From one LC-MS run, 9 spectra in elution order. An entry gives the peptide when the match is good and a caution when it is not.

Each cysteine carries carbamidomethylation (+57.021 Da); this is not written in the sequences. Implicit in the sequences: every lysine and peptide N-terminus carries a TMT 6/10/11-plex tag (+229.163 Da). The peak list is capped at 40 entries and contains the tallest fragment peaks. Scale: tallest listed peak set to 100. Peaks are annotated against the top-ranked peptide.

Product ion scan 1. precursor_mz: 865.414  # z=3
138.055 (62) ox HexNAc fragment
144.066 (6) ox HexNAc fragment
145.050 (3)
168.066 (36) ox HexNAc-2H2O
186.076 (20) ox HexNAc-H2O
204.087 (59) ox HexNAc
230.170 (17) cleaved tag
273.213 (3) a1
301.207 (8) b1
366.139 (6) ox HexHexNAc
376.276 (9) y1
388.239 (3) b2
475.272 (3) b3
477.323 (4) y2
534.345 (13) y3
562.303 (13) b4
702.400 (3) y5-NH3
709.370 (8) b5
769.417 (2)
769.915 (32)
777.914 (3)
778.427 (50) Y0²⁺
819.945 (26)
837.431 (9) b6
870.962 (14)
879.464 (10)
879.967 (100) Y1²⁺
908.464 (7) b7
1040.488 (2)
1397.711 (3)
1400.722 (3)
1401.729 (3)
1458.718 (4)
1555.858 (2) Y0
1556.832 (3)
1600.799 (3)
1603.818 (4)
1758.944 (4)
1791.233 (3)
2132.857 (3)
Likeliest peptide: ASSSFQANGTK plus an N-glycan near 1038 Da; its composition is open, probable, 90%

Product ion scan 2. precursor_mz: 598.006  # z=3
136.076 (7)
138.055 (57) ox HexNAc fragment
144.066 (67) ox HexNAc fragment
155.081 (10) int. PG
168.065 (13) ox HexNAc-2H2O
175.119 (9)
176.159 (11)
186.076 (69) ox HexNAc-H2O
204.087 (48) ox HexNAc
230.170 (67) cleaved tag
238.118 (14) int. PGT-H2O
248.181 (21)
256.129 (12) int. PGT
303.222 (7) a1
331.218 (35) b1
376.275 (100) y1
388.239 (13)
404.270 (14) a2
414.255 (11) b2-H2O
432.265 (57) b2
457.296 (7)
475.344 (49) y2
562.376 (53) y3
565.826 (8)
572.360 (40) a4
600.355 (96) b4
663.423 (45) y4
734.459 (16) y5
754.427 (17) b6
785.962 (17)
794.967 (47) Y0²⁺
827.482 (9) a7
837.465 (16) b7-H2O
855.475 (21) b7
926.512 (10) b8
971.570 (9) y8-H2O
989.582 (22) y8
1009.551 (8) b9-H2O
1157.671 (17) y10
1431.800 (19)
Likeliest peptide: TTPAPGTATSVK with O-linked sugar of composition HexNAc1 (+203.079 Da) (unlocalised), probable, 90%

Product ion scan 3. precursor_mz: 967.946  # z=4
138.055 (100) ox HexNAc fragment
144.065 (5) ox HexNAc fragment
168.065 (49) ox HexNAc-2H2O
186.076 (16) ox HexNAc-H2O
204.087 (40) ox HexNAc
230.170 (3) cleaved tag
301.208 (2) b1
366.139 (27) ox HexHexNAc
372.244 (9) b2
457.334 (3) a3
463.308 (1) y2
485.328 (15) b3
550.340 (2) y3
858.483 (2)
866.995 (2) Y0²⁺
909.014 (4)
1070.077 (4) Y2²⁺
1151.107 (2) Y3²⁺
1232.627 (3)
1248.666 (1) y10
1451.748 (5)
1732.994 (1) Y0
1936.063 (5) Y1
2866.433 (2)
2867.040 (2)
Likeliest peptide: AAIPSALDTNSSK carrying about 2134 Da of N-glycan of unsettled composition, taking the precursor as the M+2 isotope peak, probable, 90%

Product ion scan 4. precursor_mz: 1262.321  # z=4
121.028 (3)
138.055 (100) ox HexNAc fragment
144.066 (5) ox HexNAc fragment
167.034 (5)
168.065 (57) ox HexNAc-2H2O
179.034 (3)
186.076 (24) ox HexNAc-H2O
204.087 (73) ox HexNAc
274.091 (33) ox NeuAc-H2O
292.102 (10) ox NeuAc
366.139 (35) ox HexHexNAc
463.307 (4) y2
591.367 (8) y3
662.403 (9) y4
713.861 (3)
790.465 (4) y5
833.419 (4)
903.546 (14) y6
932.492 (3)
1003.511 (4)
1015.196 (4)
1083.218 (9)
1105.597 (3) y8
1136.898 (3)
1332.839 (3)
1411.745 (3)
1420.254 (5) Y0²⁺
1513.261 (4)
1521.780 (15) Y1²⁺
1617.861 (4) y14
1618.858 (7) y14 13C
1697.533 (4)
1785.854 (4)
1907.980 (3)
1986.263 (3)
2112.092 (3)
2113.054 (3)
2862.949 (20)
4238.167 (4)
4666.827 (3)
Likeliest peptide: NN[+2204.7724]ATVHEQVGGPSLTSDLQAQSK via the M+2 peak, probable, 90%
Cleavages seen: 7 of 22

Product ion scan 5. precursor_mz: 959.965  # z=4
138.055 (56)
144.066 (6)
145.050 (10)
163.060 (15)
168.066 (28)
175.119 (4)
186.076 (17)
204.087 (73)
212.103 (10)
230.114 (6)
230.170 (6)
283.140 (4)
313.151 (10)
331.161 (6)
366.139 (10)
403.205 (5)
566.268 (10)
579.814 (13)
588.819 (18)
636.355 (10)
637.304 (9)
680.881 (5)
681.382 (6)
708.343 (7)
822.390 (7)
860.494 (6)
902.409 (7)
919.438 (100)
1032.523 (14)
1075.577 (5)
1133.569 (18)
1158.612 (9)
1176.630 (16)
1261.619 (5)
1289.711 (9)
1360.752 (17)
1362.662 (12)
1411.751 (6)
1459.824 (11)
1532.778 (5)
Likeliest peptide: unassigned

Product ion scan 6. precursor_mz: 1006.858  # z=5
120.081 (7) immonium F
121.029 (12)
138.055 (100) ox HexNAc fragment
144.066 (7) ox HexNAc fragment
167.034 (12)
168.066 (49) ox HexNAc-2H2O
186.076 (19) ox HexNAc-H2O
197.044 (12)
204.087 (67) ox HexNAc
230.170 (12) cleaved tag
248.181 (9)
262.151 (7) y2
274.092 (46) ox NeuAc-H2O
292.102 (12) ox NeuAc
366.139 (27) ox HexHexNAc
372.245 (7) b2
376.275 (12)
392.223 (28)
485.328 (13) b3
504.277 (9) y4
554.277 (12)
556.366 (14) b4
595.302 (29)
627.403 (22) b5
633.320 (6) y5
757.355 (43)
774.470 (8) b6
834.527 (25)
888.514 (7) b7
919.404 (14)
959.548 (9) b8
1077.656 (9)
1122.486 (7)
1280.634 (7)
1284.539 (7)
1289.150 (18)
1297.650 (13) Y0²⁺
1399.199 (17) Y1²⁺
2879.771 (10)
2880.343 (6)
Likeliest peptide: AALAAFNAQNNGSNFQLEEISR with an N-glycan of about 2434 Da, composition not settled, taking the precursor as the M+2 isotope peak, probable, 90%

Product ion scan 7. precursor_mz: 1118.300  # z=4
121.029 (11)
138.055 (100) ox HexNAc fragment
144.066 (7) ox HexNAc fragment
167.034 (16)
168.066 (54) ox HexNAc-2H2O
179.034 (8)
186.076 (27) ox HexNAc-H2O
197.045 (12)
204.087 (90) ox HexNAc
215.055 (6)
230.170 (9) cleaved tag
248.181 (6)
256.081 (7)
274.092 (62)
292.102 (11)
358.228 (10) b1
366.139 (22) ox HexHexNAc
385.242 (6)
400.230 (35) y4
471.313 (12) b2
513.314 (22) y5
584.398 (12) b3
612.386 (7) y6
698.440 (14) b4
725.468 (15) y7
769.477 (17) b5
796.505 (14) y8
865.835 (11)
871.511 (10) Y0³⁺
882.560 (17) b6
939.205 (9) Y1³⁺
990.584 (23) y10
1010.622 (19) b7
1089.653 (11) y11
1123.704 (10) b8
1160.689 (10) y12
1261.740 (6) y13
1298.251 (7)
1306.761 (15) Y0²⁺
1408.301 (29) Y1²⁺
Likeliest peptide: QLINALQINNTAVGHALVLPAGR with an N-glycan of about 1858 Da, composition not settled, probable, 90%

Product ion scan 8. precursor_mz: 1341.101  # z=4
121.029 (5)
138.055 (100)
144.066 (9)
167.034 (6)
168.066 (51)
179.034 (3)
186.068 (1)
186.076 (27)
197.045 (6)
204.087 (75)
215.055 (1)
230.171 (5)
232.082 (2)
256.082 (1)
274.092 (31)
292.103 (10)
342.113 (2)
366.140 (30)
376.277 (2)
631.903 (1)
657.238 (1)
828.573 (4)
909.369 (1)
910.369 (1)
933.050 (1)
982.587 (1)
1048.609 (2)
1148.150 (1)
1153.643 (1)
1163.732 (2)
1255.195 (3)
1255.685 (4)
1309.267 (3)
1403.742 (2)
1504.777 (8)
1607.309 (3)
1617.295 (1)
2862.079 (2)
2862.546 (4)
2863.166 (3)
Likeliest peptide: not identified

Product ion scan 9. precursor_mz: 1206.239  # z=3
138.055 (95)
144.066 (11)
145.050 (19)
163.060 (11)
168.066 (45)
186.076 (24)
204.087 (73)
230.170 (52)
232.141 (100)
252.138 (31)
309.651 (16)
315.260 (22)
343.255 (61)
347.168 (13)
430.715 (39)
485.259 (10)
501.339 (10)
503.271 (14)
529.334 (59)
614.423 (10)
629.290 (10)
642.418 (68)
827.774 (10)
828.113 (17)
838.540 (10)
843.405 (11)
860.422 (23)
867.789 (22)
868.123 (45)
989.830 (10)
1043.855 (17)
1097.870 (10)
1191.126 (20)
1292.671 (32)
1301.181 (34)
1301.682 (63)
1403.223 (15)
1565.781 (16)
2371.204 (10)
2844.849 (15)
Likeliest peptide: unassigned

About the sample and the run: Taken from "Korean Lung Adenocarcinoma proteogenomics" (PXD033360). Taxon: Homo sapiens. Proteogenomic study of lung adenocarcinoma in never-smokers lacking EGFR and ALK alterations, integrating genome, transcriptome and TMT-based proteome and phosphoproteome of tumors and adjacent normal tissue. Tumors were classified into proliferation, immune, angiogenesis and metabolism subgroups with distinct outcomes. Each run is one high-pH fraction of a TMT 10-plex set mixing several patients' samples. Conditions of this sample: material: lung tissue; clinical group: never-smoker lung adenocarcinoma without EGFR or ALK alteration; extract: tryptic peptides, high-pH reversed-phase fraction, global proteome; fraction: 18. Protease: trypsin. Which instrument and fragmentation? Q Exactive and HCD.